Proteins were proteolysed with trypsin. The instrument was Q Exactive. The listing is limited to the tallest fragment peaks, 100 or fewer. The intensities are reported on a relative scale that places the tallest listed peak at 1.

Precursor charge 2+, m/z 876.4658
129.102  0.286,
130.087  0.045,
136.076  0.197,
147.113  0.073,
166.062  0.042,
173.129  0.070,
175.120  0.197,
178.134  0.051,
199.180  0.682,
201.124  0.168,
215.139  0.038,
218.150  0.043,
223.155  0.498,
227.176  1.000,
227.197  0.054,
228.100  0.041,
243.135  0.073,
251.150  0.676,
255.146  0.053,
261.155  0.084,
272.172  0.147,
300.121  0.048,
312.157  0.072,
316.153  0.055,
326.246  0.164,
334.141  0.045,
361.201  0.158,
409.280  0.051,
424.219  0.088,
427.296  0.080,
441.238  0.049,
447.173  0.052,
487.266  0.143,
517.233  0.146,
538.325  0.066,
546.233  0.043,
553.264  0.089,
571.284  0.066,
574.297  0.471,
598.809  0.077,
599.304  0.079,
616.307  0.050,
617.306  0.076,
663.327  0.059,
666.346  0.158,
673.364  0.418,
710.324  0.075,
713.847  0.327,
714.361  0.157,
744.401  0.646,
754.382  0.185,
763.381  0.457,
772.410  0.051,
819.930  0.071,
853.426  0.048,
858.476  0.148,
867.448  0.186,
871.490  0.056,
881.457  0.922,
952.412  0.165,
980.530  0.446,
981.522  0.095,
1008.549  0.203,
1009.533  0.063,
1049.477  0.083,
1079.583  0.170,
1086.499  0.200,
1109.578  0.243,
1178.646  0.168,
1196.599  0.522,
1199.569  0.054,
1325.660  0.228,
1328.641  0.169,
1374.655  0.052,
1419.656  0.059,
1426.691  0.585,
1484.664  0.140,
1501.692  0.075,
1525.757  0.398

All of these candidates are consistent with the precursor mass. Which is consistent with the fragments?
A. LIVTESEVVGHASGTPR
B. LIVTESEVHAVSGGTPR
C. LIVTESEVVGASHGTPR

Choice B (LIVTESEVHAVSGGTPR).

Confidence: near certain, 99%
Annotation: 175.12 (y1) | 272.17 (y2) | 487.27 (y5) | 574.30 (y6) | 673.36 (y7) | 744.40 (y8) | 881.46 (y9) | 441.24 (y9 2+) | 980.53 (y10) | 1109.58 (y11) | 1196.60 (y12) | 598.81 (y12 2+) | 1325.66 (y13) | 663.33 (y13 2+) | 1426.69 (y14) | 713.85 (y14 2+) | 1525.76 (y15) | 763.38 (y15 2+) | 819.93 (y16 2+) | 227.18 (b2) | 326.25 (b3) | 427.30 (b4) | 772.41 (b7) | 871.49 (b8) | 1008.55 (b9) | 1079.58 (b10) | 1178.65 (b11) | 255.15 (y2-NH3) | 754.38 (y15-H2O 2+) | 409.28 (b4-H2O) | 538.33 (b5-H2O) | 199.18 (a2) | 867.45 (parent-H2O 2+) | 173.13 (internal VT-CO) | 201.12 (internal VT) | 316.15 (internal SEV) | 447.17 (internal TESE)
Looks chimeric with: HLQEGTSAFDIEYNK, charge 2, m/z 876.42; its peaks: 147.11 (y1) | 251.15 (b2) | 261.16 (y2) | 424.22 (y3) | 553.26 (y4) | 666.35 (y5) | 1199.57 (b11) | 1501.69 (y13)